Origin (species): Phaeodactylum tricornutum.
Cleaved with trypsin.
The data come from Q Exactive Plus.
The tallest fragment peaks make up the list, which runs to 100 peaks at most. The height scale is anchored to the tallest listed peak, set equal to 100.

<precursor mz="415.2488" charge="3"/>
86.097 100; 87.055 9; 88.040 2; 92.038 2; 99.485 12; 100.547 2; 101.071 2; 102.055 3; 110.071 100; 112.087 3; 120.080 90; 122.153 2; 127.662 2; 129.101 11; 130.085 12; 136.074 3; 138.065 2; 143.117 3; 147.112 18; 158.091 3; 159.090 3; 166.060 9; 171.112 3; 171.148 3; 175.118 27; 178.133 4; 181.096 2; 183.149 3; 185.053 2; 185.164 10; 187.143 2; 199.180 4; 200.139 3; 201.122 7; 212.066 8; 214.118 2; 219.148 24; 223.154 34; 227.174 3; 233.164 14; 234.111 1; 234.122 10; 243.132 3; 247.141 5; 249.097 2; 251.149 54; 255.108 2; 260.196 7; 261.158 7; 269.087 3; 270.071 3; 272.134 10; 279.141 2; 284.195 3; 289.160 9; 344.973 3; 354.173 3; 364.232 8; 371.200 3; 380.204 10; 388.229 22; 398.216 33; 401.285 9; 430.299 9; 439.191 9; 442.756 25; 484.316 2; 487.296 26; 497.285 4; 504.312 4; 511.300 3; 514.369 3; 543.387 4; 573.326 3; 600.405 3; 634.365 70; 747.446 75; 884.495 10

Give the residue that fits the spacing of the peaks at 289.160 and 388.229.
Spacing 99.069 -> valine (V), residue mass 99.068.

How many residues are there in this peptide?
Length: 10 residues.

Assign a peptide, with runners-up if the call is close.
VFLHLFVVNR - very strong, 99%

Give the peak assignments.
110.07 -> Imm-H, 86.10 -> Imm-L/I, 120.08 -> Imm-F, 747.45 -> y6, 634.37 -> y5, 251.15 -> internal LH, 223.15 -> internal LH-CO, 398.22 -> internal FLH, 175.12 -> y1, 487.30 -> y4, 442.76 -> y7++, 219.15 -> a2, 388.23 -> y3, 233.16 -> internal FL-CO, 884.50 -> y7, 272.13 -> y2-NH3, 87.06 -> Imm-N, 289.16 -> y2, 364.23 -> internal LHL, 261.16 -> internal FL, 247.14 -> b2, 497.29 -> b4, 511.30 -> internal FLHL, 112.09 -> Imm-R-NH3, 371.20 -> y3-NH3, 158.09 -> y1-NH3, 214.12 -> internal VN